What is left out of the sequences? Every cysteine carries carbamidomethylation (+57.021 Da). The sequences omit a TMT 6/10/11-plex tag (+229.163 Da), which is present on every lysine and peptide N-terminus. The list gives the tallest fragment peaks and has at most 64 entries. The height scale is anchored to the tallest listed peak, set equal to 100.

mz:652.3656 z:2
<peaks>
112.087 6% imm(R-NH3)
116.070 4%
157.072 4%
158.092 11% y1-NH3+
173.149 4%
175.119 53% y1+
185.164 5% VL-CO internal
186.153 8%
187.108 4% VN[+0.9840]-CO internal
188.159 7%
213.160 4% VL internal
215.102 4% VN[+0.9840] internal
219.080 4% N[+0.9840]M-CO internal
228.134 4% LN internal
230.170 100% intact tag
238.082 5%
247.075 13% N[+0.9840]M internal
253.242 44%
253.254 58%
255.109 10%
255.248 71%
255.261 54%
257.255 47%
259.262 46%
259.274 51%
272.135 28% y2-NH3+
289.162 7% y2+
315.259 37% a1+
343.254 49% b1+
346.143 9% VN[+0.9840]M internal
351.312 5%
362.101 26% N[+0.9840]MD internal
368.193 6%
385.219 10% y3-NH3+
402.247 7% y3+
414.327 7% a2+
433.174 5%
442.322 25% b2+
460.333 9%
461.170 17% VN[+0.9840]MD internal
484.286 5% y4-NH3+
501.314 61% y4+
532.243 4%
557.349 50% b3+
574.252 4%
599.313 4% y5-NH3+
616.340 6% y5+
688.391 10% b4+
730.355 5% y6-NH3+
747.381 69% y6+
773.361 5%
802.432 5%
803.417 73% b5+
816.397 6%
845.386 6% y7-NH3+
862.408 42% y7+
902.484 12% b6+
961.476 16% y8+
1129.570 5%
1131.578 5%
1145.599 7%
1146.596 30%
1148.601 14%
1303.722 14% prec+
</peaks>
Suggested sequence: LVN[+0.9840]MDVLNR (prob. 99%)
Calculated mass: 1302.7169 Da
Explained intensity: 61%
Source protein: Vitellogenin (MGAL_10B083961, A0A8B6F3S5)
Residues: 1737-1745

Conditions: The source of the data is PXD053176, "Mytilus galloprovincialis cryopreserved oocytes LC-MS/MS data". Taxonomy: Mytilus galloprovincialis. Experimental condition: material: oocytes; multiplexed conditions: seawater control, DMSO 1.5 M, ethylene glycol 1.5 M, each cryoprotectant with flash freezing or monitored slow freezing; fraction: 5. Digestion enzyme: trypsin. Acquisition was done on LTQ Orbitrap Elite.